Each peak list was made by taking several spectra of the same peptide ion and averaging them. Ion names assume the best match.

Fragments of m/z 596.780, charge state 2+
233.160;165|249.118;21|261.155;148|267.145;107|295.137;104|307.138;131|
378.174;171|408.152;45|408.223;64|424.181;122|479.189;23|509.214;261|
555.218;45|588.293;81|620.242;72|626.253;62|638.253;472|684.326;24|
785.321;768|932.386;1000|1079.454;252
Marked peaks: y2 +C[Carbamidomethyl]K at 307.138, y3 +A at 378.174, y4 +M at 509.214, y5 +E at 638.253, y6 +F at 785.321, y7 +F at 932.386, y8 +F at 1079.454, b2 +LF at 261.155, b3 +F at 408.223, b5 +FE at 684.326, y5-H2O at 620.242, a2 at 233.160, internal FF-CO at 267.145, internal FF at 295.137, internal FEM at 408.152, internal FFE at 424.181, internal FEMA at 479.189, internal FFEM at 555.218
Likeliest peptide: LFFFEMAC[Carbamidomethyl]K
Confidence: very strong
PTMs: carbamidomethylation on C8
Elemental formula: C57H81N11O13S2
Intensity explained: 96%
Bonds covered: 7 of 8

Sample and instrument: The specimen is from Zea mays. The method of fragmentation was CID.